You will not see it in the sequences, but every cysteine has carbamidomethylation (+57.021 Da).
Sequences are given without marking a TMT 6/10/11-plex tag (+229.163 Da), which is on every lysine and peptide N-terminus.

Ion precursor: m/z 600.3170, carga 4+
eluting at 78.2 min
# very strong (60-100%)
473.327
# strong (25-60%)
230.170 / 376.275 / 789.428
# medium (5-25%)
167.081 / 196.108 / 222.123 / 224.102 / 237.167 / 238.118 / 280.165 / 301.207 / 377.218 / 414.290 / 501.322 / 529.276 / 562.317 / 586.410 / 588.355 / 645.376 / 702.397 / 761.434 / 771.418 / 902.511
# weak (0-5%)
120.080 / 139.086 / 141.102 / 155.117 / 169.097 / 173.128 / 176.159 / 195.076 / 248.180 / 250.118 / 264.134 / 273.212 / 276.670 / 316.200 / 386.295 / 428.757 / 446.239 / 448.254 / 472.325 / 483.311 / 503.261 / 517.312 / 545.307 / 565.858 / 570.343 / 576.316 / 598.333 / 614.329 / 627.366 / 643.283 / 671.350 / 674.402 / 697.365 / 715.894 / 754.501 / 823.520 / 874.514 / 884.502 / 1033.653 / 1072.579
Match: ALSSGGSITS(+79.97)PPLS(+79.97)PALPK [0.85]; alternatively ALSSGGSIT(+79.97)SPPLS(+79.97)PALPK [0.10]
The fragments leave the site open.
Calculated mass: 2397.2363 Da; Share of listed intensity explained: 72%; Taxon: Homo sapiens; Precursor neutral mass: 2397.239 Da
Fragment matches for the first candidate: {"141.102": "PA-CO internal", "169.097": "PA internal", "230.170": "tag ion", "237.167": "y2^2", "273.212": "a1", "301.207": "b1", "376.275": "y1", "386.295": "a2", "414.290": "b2", "473.327": "y2", "483.311": "b3-H2O", "501.322": "b3", "565.858": "y9-H3PO4^2", "570.343": "b4-H2O", "586.410": "y3", "588.355": "b4", "627.366": "b5-H2O", "643.283": "PPLS(+79.97)PA internal", "645.376": "b5", "674.402": "a6", "702.397": "b6", "754.501": "y5", "761.434": "a7", "771.418": "b7-H2O", "789.428": "b7", "823.520": "y6-H3PO4", "874.514": "a8", "884.502": "b8-H2O", "902.511": "b8", "1033.653": "y8-H3PO4", "1072.579": "b10-H3PO4"}

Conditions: The sample material stems from Homo sapiens. Sample conditions: strain: KKU-213; material: biliary tract cancer cells; extract: IMAC phosphopeptide enrichment. Cleaved with trypsin. Instrument of acquisition: Q Exactive.